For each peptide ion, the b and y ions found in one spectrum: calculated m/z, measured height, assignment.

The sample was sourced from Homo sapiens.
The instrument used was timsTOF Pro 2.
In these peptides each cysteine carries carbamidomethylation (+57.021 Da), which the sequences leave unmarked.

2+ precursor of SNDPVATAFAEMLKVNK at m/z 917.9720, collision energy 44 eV
- 360.224, 723 = y3
- 414.162, 605 = b4
- 488.319, 999 = y4
- 513.230, 460 = b5
- 584.267, 263 = b6
- 601.403, 263 = y5
- 685.315, 539 = b7
- 732.444, 723 = y6
- 756.352, 368 = b8
- 861.486, 158 = y7
- 932.523, 131 = y8
- 1079.592, 473 = y9
- 1103.500, 158 = b11
- 1150.629, 289 = y10
- 1251.677, 434 = y11
- 1322.714, 329 = y12
- 1347.625, 158 = b13
- 1421.782, 276 = y13
- 1475.720, 131 = b14
- 1518.835, 158 = y14
- 1574.788, 131 = b15
- 1633.862, 145 = y15
- 1688.831, 723 = b16

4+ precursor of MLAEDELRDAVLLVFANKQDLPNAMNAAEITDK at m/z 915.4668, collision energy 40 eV
- 476.271, 999 = y4
- 537.250, 193 = b9^2
- 560.238, 967 = b5
- 572.769, 435 = b10^2
- 605.314, 161 = y5
- 622.303, 596 = b11^2
- 637.806, 580 = y12^2
- 676.351, 741 = y6
- 678.845, 403 = b12^2
- 735.387, 806 = b13^2
- 747.388, 338 = y7
- 858.455, 467 = b15^2
- 861.431, 354 = y8
- 972.478, 354 = y18^2
- 992.472, 403 = y9
- 1046.012, 451 = y19^2
- 1063.509, 790 = y10
- 1136.586, 177 = b20^2
- 1177.552, 532 = y11
- 1193.128, 226 = b21^2
- 1243.599, 161 = b11
- 1274.604, 322 = y12
- 1356.683, 161 = b12
- 1469.767, 483 = b13

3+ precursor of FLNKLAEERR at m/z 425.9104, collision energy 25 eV
- 230.635, 217 = y3^2
- 330.675, 135 = y5^2
- 331.220, 166 = y2
- 387.217, 668 = y6^2
- 451.264, 419 = y7^2
- 508.286, 999 = y8^2
- 551.306, 62 = b9^2
- 564.828, 352 = y9^2
- 589.305, 67 = y4
- 660.342, 155 = y5
- 773.426, 233 = y6